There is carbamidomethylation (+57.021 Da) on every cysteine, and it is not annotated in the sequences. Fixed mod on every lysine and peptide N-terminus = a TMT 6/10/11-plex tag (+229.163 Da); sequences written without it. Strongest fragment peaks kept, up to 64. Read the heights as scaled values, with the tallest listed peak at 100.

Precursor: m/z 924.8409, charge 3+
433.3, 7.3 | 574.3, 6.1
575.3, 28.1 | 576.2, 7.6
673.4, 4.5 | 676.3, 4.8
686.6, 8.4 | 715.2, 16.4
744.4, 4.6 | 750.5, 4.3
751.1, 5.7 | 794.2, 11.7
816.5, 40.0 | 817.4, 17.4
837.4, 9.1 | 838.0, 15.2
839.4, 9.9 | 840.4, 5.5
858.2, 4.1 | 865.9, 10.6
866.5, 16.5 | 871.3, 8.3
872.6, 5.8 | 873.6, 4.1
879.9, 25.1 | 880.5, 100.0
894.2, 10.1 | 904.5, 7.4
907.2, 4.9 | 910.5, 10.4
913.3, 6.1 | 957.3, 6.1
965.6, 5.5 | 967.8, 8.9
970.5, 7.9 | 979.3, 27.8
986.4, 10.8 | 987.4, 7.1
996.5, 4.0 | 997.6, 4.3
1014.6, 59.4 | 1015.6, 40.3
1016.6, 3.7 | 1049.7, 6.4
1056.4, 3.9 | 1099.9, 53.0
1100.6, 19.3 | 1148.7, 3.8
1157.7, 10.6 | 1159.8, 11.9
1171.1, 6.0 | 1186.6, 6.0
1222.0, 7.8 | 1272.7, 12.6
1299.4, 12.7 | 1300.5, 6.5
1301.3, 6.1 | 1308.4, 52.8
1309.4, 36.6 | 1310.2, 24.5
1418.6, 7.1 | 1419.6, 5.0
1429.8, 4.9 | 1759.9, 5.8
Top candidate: TEDTYFISSAGKPTPGTQGK
Est. probability: 99%
Also possible: n/a
Theoretical neutral mass: 2771.4950 Da; Share of listed intensity explained: 57%; Bond coverage: 12 of 19; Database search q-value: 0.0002; Observed mass: 2771.501 Da; Residues the ladder does not order: T1-D3, P13-T14, P15-Q18, G19-K20
Peak annotations: b12²⁺ at 880.5, y8 at 1014.6, y17²⁺ at 1099.9, y8+i at 1015.6, y6 at 816.5, b3 at 575.3, b14²⁺ at 979.3, y6+i at 817.4, y10²⁺ at 715.2, y12²⁺ at 794.2, b6 at 986.4, y14²⁺ at 894.2, b5 at 839.4, y13²⁺ at 837.4, y15²⁺ at 967.8, y9²⁺ at 686.6, b12-H2O²⁺ or b12-NH3²⁺ at 871.3, b3+i at 576.2, y2 at 433.3, b6+i at 987.4, b18²⁺ at 1171.1, b8 at 1186.6, b5+i at 840.4, b4 at 676.3, y8-NH3 at 997.6, y11²⁺ at 750.5, y8-H2O at 996.5

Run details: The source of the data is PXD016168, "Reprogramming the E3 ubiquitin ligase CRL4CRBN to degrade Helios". organism=Homo sapiens. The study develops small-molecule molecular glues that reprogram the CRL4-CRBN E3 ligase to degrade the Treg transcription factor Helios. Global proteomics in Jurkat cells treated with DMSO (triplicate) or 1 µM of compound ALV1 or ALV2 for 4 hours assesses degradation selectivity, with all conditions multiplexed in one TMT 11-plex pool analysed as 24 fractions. Sample conditions: run type: fraction series; strain: Jurkat; material: cells; health: T-cell acute lymphoblastic leukemia cell line; time: 4 hours; tmt channels: vehicle (DMSO) x3, ALV1 1 µM, ALV2 1 µM; fraction: 5. The peptides come from proteins digested with trypsin. Run on Orbitrap Fusion Lumos, fragmented with CID. MS2 resolution: low (0.5 m/z tolerance).